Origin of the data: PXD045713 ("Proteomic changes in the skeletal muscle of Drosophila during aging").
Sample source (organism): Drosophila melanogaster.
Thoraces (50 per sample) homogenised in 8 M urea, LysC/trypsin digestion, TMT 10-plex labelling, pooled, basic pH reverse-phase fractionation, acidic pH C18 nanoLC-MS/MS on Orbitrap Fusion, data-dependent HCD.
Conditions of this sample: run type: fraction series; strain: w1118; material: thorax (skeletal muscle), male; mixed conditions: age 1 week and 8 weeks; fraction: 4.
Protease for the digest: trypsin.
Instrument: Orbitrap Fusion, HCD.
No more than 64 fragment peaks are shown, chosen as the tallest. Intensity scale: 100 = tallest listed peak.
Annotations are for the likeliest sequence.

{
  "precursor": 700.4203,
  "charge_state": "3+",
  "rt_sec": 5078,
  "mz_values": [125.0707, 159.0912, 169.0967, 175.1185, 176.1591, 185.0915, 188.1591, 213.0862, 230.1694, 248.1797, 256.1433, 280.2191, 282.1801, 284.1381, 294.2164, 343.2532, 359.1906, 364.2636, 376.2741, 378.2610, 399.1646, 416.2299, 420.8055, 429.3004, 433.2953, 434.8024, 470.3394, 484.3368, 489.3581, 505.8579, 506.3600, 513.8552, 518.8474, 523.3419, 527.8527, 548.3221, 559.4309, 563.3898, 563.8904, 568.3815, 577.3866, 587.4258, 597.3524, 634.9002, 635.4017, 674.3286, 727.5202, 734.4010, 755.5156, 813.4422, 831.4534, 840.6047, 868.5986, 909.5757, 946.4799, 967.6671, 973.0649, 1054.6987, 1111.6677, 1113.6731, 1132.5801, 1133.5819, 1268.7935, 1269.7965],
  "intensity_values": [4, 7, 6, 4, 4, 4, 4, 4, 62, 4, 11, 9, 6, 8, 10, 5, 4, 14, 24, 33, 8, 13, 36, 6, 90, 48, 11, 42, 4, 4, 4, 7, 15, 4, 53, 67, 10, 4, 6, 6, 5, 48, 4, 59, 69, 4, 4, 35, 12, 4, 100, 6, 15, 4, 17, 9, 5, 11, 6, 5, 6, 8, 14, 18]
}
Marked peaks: 376.2741: y1 +K[+229.1629]; 433.2953: y2 +G; 548.3221: y3 +D; 734.4010: y4 +W; 831.4534: y5 +P; 416.2299: y5²⁺; 946.4799: y6 +D; 1132.5801: y8 +SV; 587.4258: b1 +[+229.1629]-K[+229.1629]; 294.2164: b1²⁺; 755.5156: b3 +PA; 378.2610: b3²⁺; 868.5986: b4 +I; 434.8024: b4²⁺; 967.6671: b5 +V; 484.3368: b5²⁺; 1054.6987: b6 +S; 527.8527: b6²⁺; 577.3866: b7²⁺ +V; 1268.7935: b8 +D; 634.9002: b8²⁺; 359.1906: y4-NH3²⁺; 813.4422: y5-H2O; 518.8474: b6-H2O²⁺; 568.3815: b7-H2O²⁺; 559.4309: a1; 727.5202: a3; 840.6047: a4; 169.0967: internal PA; 185.0915: internal DP-CO; 213.0862: internal DP; 256.1433: internal PW-CO; 282.1801: internal PAI; 284.1381: internal PW; 399.1646: internal DPW; 159.0912: immonium W; 230.1694: cleaved tag; 635.4017: b8²⁺ iso1; 1133.5819: y8 iso1; 1269.7965: b8 iso1
Likeliest peptide: [+229.1629]-K[+229.1629]PAIVSVDPWDGK[+229.1629] (confidence 99%)
Mods: a TMT 6/10/11-plex tag on the N-terminus, a TMT 6/10/11-plex tag on K1 and a TMT 6/10/11-plex tag on K13
Mass error: -0.2 ppm
Matched intensity: 86%
Protein match: Protein disulfide-isomerase A6 homolog (CaBP1, Q9V438)
Location: 399-411
Precursor neutral mass: 2098.239 Da